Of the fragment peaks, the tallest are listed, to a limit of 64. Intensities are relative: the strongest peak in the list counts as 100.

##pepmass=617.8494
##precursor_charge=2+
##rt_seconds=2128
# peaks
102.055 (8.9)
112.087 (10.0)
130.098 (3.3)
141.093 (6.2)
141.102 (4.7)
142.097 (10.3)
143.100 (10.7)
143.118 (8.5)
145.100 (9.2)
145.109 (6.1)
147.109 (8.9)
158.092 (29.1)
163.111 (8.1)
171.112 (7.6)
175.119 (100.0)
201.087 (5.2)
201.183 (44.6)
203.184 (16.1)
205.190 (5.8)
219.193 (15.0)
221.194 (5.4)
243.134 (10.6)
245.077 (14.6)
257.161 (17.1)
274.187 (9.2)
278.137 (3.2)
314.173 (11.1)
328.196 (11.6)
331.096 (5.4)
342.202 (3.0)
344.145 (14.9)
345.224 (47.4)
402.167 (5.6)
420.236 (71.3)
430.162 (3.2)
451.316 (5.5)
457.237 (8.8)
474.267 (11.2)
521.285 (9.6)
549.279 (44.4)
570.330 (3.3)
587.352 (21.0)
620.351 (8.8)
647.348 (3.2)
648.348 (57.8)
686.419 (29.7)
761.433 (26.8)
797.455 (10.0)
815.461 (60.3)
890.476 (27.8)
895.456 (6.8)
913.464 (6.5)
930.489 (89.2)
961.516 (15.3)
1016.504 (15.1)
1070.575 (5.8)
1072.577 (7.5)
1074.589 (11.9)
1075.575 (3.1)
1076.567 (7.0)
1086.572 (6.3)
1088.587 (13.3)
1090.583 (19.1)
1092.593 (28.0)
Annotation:
175.119  y1
274.187  y2
345.224  y3
474.267  y4
587.352  y5
686.419  y6
815.461  y7
420.236  b1
549.279  b2
648.348  b3
761.433  b4
890.476  b5
961.516  b6
158.092  y1-NH3
257.161  y2-NH3
328.196  y3-NH3
457.237  y4-NH3
570.330  y5-NH3
797.455  y7-H2O
521.285  a2
620.351  a3
143.118  AV-CO internal
171.112  AV internal
201.087  EA internal
243.134  IE internal
314.173  IEA internal
342.202  EVI internal
102.055  Imm-E
112.087  Imm-R-NH3
Interpretation: [iTRAQ8plex]-DEVIEAVR (very strong, 99%)
PTMs: an iTRAQ 8-plex tag on the N-terminus
Formula: C46[13C]7H91N14[15N]O18
Precursor error: -2.4 ppm
Explained intensity: 61%
Backbone bonds with an ion: 7 of 7
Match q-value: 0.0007
Precursor neutral mass: 1233.684 Da
Order taken from the database: none

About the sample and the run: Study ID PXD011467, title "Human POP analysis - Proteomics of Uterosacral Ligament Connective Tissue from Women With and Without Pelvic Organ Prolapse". The sample under study is from Homo sapiens. Sample details: material: uterosacral ligament connective tissue. For digestion, trypsin was used. For these measurements the instrument was Q Exactive.